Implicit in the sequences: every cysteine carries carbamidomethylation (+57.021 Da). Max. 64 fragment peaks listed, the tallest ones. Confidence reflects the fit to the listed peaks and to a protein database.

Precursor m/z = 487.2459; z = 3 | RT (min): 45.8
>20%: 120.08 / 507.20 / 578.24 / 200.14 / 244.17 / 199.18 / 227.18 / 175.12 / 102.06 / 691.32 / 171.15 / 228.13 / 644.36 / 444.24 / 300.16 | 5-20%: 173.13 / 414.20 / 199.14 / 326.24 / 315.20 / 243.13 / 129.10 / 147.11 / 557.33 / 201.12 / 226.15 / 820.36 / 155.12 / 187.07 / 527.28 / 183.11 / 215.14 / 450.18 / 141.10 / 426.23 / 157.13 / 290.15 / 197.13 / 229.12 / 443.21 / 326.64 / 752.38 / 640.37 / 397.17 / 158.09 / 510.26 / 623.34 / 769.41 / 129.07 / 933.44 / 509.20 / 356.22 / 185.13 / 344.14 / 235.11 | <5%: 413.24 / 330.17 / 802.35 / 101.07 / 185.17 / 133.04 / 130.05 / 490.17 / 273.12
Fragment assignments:
102.06	imm(E)
133.04	imm(C(cam))
158.09	y1-NH3
175.12	y1
200.14	a2
228.13	b2
273.12	y2-NH3
290.15	y2
300.16	int IGE
356.22	int EIL
397.17	b4-NH3
413.24	int IGEI
414.20	b4
450.18	y3
490.17	y4-NH3
507.20	y4
510.26	b5-NH3
527.28	b5
578.24	y5
623.34	b6-NH3
640.37	b6
691.32	y6
752.38	b7-NH3
769.41	b7
802.35	y7-H2O
820.36	y7
933.44	y8
Suggested sequence: NIGEILELAGCDR - 0.99
Formula: C60H102N18O22S; Monoisotopic mass: 1458.7137 Da; Error: +1.5 ppm; Explained intensity: 44%; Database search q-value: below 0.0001; Taxon: Aliivibrio salmonicida; Measured neutral mass: 1458.716 Da

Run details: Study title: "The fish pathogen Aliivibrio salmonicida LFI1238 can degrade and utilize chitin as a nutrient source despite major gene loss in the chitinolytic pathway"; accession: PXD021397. Taxon: Aliivibrio salmonicida LFI1238. Sample conditions: strain: LFI1238; medium: minimal medium with 1% beta-chitin as sole carbon source; time: mid-exponential phase. Cleaved with trypsin. The peptide ions were fragmented by HCD; the mass spectrometer was Q Exactive.